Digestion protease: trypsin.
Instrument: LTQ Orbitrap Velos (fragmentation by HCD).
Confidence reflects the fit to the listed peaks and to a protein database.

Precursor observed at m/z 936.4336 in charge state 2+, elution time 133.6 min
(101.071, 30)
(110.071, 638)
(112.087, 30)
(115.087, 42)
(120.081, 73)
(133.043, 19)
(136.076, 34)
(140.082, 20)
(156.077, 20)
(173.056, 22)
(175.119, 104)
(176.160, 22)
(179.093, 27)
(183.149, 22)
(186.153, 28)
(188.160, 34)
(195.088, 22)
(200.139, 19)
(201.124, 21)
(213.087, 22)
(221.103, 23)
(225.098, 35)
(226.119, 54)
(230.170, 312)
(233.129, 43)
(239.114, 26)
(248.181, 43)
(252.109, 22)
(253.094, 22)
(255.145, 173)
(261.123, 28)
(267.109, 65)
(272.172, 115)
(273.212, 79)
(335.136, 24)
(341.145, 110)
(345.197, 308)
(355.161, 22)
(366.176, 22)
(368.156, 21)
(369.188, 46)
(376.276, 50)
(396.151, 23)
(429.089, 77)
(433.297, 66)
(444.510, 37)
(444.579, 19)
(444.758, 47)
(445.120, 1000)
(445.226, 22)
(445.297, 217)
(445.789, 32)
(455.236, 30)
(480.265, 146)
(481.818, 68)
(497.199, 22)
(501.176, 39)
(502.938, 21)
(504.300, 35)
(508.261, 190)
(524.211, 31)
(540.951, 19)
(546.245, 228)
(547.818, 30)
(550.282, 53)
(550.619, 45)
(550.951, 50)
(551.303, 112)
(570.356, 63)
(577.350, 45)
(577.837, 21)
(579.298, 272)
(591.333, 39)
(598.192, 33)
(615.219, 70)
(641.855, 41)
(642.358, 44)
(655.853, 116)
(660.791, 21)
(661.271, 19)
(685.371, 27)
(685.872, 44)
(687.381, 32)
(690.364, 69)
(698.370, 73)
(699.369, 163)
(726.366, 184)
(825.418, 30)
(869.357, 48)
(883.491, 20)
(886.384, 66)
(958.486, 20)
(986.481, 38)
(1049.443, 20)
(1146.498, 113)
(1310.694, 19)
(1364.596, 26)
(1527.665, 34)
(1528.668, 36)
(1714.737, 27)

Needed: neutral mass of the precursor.
With 1.00728 as the proton mass, (m/z − 1.00728) × 2 = 1870.853 Da.

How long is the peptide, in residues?
Residues: 13.

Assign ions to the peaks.
- imm Q, 101.071
- imm R-NH3, 112.087
- imm F, 120.081
- imm C(cam), 133.043
- imm Y, 136.076
- y1, 175.119
- intact tag, 230.170
- y2-NH3, 255.145
- y2, 272.172
- internal-PQD, 341.145
- b1, 345.197
- y3-NH3, 369.188
- a2, 480.265
- internal-PQDC[+57.0215], 501.176
- b2, 508.261
- y4, 546.245
- a3, 551.303
- b3, 579.298
- internal-PQDC[+57.0215]N, 615.219
- y5, 661.271
- a4, 698.370
- b4, 726.366
- y7-NH3, 869.357
- y7, 886.384
- a6, 958.486
- b6, 986.481
- y8, 1049.443
- y9, 1146.498
- y11, 1364.596
- y12, 1527.665
- y12+i, 1528.668

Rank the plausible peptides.
1) [+229.1629]-DYAFPYPQDC[+57.0215]NPR	confident

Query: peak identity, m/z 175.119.
That peak, m/z 175.119, is y1: the last residue (R), charge 1+.